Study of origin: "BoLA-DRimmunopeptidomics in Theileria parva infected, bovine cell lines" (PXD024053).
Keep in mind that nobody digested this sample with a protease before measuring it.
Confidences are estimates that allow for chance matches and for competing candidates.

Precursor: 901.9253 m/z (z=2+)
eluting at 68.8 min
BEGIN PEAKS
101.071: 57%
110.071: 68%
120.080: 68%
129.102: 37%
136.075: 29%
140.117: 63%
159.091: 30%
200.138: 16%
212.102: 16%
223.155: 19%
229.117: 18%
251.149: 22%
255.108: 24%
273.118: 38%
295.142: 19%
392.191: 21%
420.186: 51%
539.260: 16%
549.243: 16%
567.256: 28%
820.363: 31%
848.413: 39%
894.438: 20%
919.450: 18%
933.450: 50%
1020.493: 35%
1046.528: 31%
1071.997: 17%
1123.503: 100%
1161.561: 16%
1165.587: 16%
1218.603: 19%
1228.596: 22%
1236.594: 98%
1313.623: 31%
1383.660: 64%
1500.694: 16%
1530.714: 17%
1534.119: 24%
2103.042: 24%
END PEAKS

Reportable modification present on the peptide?
No modification to report.

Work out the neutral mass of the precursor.
1801.836 Da; that is (m/z − 1.00728) times 2.

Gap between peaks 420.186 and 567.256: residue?
The match is phenylalanine (F): gap 147.070, residue mass 147.068.

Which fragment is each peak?
848.413 is y7; 919.450 is y8; 1020.493 is y9; 1123.503 is y10; 1236.594 is y11; 1383.660 is y12; 1530.714 is y13; 273.118 is b3; 420.186 is b4; 567.256 is b5; 1313.623 is b12; 255.108 is b3-H2O; 549.243 is b5-H2O; 392.191 is a4; 539.260 is a5; 200.138 is internal AK; 229.117 is internal LD; 295.142 is internal FF; 101.071 is imm(Q); 120.080 is imm(F); 159.091 is imm(W)

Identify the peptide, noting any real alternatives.
GSQFFICTAKTEWLDG
P(correct): 99%
Next best: none in contention

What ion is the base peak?
The ion observed at m/z 1123.503 is y10. It represents the last 10 residues (CTAKTEWLDG), charge 1+.

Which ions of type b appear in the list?
b3, b4, b5 and b12.

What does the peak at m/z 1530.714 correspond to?
The ion y13 accounts for m/z 1530.714: the last 13 residues (FFICTAKTEWLDG), charge 1+.

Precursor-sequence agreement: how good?
Theoretical m/z = 901.9245, thus error = +0.8 ppm.